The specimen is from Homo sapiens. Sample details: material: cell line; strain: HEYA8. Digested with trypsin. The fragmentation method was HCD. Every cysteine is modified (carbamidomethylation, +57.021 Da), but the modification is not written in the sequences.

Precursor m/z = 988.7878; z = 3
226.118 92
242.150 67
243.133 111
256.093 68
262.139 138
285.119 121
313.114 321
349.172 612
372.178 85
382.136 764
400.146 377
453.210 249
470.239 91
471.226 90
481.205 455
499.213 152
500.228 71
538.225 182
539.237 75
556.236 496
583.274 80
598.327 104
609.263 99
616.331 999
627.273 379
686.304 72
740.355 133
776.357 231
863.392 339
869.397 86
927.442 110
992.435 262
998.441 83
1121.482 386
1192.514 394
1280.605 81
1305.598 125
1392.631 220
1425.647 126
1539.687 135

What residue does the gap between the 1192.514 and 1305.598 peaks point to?
Difference 113.084, in line with leucine or isoleucine (L/I) (residue mass 113.084).

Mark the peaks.
- 616.331: y6
- 382.136: b5-H2O
- 349.172: y3
- 556.236: b7
- 481.205: b6-H2O
- 1192.514: y11
- 1121.482: y10
- 627.273: b8
- 400.146: b5
- 863.392: y8
- 313.114: b4
- 992.435: y9
- 776.357: y7
- 1392.631: y13
- 538.225: b7-H2O
- 499.213: b6
- 262.139: y2
- 1539.687: y14
- 740.355: b9
- 1425.647: b15
- 1305.598: y12
- 285.119: a4
- 243.133: internal LE
- 609.263: b8-H2O
- 869.397: b10
- 372.178: internal LEE
- 998.441: b11
- 256.093: b3
- 242.150: internal GAL

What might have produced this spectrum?
1) (pyro)-QSGGSVGALEELENAFSLAEESCPGISDK - 99%

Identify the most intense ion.
You are looking at y6 at m/z 616.331, which corresponds to the last 6 residues (PGISDK), charge 1+.

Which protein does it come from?
Serine/threonine-protein kinase 25 (STK25, O00506), residues 375 to 403.